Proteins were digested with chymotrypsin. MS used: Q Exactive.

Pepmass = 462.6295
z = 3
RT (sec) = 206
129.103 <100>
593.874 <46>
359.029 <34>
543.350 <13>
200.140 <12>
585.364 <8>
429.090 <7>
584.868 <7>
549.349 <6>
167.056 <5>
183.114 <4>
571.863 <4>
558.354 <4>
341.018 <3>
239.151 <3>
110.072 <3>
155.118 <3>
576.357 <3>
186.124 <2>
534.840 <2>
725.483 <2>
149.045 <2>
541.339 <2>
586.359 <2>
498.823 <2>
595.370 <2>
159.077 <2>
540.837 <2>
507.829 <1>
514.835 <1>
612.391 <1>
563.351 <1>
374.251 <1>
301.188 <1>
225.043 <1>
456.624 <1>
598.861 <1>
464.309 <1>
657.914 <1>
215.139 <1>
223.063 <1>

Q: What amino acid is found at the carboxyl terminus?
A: Alanine, symbol A.

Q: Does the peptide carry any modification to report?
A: None to report.

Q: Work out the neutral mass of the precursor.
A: It is 1384.867 Da, since (m/z − 1.00728) × 3 gives that value.

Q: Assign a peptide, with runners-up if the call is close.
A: AKTGTGKIVRRKA
Estimated confidence: 0.99

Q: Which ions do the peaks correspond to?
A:
- b2-NH3, 183.114
- b2, 200.140
- b3, 301.188
- y3, 374.251
- p-H2O+++, 456.624
- y8++, 464.309
- y9++, 514.835
- y10-NH3++, 534.840
- y10++, 543.350
- b11-NH3++, 576.357
- b11++, 584.868
- y11-NH3++, 585.364
- y11++, 593.874
- y5-NH3, 612.391
- y12++, 657.914
- y6-NH3, 725.483

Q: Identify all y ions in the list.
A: y3, y8, y9, y10, y11 and y12.

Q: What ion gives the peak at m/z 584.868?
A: Identity of m/z 584.868: b11++ - the first 11 residues (AKTGTGKIVRR), charge 2+.